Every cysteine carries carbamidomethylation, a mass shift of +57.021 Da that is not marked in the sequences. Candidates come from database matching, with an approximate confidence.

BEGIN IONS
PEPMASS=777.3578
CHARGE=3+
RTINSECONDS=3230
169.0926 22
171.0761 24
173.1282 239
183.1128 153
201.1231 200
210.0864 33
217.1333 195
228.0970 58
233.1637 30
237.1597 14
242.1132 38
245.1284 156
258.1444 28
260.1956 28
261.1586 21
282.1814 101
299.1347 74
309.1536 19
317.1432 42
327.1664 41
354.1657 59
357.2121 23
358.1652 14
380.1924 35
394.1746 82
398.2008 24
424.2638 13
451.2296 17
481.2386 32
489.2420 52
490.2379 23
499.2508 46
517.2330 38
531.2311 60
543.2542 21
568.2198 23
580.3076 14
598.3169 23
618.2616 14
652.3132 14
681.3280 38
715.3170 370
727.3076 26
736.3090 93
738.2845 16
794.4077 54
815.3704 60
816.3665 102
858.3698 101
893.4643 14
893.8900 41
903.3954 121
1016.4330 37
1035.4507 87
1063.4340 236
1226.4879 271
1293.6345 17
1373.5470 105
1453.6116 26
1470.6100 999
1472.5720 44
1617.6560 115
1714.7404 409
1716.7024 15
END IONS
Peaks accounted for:
mz,ion
173.1282,a2+
183.1128,b2-H2O+
201.1231,b2+
217.1333,int. PF-CO
245.1284,int. PF
258.1444,int. TVG
282.1814,b3-H2O+
317.1432,int. GSTA
357.2121,b4+
358.1652,y6++
394.1746,y3+
531.2311,y4+
568.2198,int. PFYC
598.3169,b7-H2O+
618.2616,y5+
652.3132,int. PFPFY
715.3170,y6+
727.3076,y12-NH3++
816.3665,y7+
903.3954,y8+
1063.4340,y9+
1226.4879,y10+
1373.5470,y11+
1470.6100,y12+
1617.6560,y13+
1714.7404,y14+
Candidates:
1. VTVGSTAPFPFYCSTPSHCSK, probability 99%
Formula: C103H152N26O32S2; Calculated mass: 2329.0507 Da; Mass error: +0.4 ppm; Intensity explained: 74%; Cleavages seen: 14 of 20; Source protein: Extracellular serine-rich protein (SMACR_07157, A0A8S8ZQM1); Location: 101-121; Taxon: Sordaria macrospora; Observed mass: 2329.052 Da

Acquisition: Species of origin: Sordaria macrospora. Recorded for this sample: strain: R19027 (wild type); genotype: wild type; genome: PRJNA391581; material: mycelium; time: 7 days; medium: BMM liquid medium; method: trypsin digestion, pH 8. The protease used was trypsin.